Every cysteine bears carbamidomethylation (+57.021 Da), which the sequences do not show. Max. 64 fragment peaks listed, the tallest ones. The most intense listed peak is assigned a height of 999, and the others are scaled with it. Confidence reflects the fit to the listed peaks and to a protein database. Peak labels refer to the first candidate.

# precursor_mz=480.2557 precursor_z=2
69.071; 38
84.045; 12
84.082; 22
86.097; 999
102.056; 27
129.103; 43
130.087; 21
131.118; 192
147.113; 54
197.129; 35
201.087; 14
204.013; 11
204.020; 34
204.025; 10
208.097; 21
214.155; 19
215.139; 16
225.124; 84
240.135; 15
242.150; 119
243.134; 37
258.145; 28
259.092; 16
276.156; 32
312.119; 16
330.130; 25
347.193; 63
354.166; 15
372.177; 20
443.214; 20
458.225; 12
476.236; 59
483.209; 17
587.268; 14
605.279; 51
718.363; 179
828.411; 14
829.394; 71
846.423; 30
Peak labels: 84.045 is immonium E-H2O, 84.082 is immonium K-NH3, 86.097 is immonium L/I, 102.056 is immonium E, 129.103 is y1-H2O, 130.087 is y1-NH3, 147.113 is y1, 201.087 is EA internal, 214.155 is a2, 215.139 is LE-CO internal, 225.124 is b2-NH3, 242.150 is b2, 243.134 is LE internal, 258.145 is y2-H2O, 259.092 is EE internal, 276.156 is y2, 312.119 is EEA-H2O internal, 330.130 is EEA internal, 347.193 is y3, 354.166 is LEE-H2O internal, 372.177 is LEE internal, 443.214 is LEEA internal, 458.225 is y4-H2O, 476.236 is y4, 587.268 is y5-H2O, 605.279 is y5, 718.363 is y6, 828.411 is y7-H2O, 829.394 is y7-NH3, 846.423 is y7
Proposed peptide: IQLEEAEK
Est. probability: 0.99
Elemental formula: C41H70N10O16
Intensity explained: 85%
Cleavages seen: 7 of 7
Neutral mass: 958.497 Da
Residues the ladder does not order: none

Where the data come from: Enzymatic digestion was performed using trypsin. Acquisition was done on Q Exactive.